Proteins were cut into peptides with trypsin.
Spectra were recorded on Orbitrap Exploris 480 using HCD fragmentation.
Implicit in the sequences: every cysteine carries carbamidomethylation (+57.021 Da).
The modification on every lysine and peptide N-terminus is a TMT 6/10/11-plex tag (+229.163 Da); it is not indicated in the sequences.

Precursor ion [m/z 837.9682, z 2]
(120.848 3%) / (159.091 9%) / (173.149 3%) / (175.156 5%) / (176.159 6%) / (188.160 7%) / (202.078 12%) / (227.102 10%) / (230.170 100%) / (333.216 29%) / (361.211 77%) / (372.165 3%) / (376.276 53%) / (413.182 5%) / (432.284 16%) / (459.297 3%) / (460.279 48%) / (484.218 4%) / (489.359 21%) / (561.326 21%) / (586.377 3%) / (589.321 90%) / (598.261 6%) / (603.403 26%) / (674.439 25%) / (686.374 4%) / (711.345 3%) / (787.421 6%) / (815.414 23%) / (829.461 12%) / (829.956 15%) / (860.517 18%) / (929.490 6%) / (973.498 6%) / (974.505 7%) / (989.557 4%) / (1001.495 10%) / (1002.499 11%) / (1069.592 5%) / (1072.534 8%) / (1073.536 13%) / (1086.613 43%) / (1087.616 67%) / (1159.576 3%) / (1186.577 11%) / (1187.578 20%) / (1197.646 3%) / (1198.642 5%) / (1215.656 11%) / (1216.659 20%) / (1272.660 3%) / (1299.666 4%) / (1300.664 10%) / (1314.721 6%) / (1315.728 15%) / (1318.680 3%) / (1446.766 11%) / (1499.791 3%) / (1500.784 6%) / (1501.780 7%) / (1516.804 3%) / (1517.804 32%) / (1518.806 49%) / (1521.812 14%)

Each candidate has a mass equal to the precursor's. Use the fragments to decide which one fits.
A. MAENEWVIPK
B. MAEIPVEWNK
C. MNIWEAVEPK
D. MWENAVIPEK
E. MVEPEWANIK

(E)

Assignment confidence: 0.99
Peak identities: 376.28 = y1, 489.36 = y2, 603.40 = y3, 674.44 = y4, 860.52 = y5, 989.56 = y6, 1086.61 = y7, 1215.66 = y8, 1314.72 = y9, 361.21 = b1, 460.28 = b2, 589.32 = b3, 686.37 = b4, 815.41 = b5, 1001.50 = b6, 1072.53 = b7, 1186.58 = b8, 1299.67 = b9, 586.38 = y3-NH3, 1069.59 = y7-NH3, 1197.65 = y8-H2O, 333.22 = a1, 432.28 = a2, 561.33 = a3, 787.42 = a5, 973.50 = a6, 829.46 = parent-NH3++, 227.10 = int EP, 372.17 = int WAN, 413.18 = int PEW, 484.22 = int PEWA, 598.26 = int PEWAN, 711.35 = int PEWANI, 159.09 = immonium W, 230.17 = intact tag, 829.96 = parent-NH3++ isotope, 974.51 = a6 isotope, 1002.50 = b6 isotope